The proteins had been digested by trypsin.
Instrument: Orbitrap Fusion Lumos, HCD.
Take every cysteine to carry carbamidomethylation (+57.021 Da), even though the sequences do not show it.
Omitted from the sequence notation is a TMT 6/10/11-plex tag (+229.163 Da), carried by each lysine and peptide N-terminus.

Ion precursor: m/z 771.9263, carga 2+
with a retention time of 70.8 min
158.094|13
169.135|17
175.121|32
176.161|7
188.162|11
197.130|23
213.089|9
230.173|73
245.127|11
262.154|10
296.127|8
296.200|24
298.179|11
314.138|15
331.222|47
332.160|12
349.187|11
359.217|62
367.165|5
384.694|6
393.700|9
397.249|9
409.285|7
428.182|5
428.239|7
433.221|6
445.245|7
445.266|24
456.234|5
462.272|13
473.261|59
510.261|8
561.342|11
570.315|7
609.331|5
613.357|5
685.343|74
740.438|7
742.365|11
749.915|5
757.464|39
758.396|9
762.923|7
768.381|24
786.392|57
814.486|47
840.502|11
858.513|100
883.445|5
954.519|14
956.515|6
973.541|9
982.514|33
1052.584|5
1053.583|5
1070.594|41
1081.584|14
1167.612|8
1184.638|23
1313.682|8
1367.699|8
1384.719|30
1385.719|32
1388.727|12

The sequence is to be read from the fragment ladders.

The neutral mass calculated from the precursor m/z 771.9263 and charge 2+ is 1541.838 Da.

y ladder, starting at 19.018 for water plus a proton, read from the C-terminus:
y1 175.121: +156.103 = R
y2 262.154: +87.033 = S
y3 349.187: +87.033 = S
y4 462.272: +113.085 = L/I
y5 561.342: +99.070 = V
y7 757.464: +196.122 = a gap that fits P + V (order open)
y8 858.513: +101.049 = T
y9 973.541: +115.028 = D
y10 1070.594: +97.053 = P
y11 1184.638: +114.044 = N
Gap from the last y ion to MH+: 358.21 = E with the terminal +229.16

Reading the b ions from the N-terminus, with a proton (1.007) as the start:
b1 359.217: +358.210 = E with the terminal +229.16
b2 473.261: +114.044 = N
b3 570.315: +97.054 = P
b4 685.343: +115.028 = D
b5 786.392: +101.049 = T
b6 883.445: +97.053 = P
b7 982.514: +99.069 = V
b8 1081.584: +99.070 = V

The spectrum matches ENPDTPVVLSSR, whose calculated mass is 1541.825 Da. The ladders do not distinguish L from I.

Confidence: confident, 99%
Peaks accounted for:
158.094: y(1)-NH3
169.135: int(PV-CO)
175.121: y(1)
197.130: int(PV)
213.089: int(PD)
230.173: intact tag
245.127: y(2)-NH3
262.154: y(2)
296.127: int(PDT-H2O)
296.200: int(PVV)
298.179: int(TPV)
314.138: int(PDT)
331.222: a(1)
332.160: y(3)-NH3
349.187: y(3)
359.217: b(1)
397.249: int(TPVV)
409.285: int(PVVL)
428.182: int(NPDT)
445.245: y(4)-NH3
445.266: a(2)
456.234: b(2)-NH3
462.272: y(4)
473.261: b(2)
510.261: int(PDTPV)
561.342: y(5)
570.315: b(3)
609.331: int(PDTPVV)
685.343: b(4)
740.438: y(7)-NH3
757.464: y(7)
758.396: a(5)
762.923: parent-H2O 2+
768.381: b(5)-H2O
786.392: b(5)
840.502: y(8)-H2O
858.513: y(8)
883.445: b(6)
954.519: a(7)
956.515: y(9)-NH3
973.541: y(9)
982.514: b(7)
1052.584: y(10)-H2O
1053.583: a(8)
1070.594: y(10)
1081.584: b(8)
1167.612: y(11)-NH3
1184.638: y(11)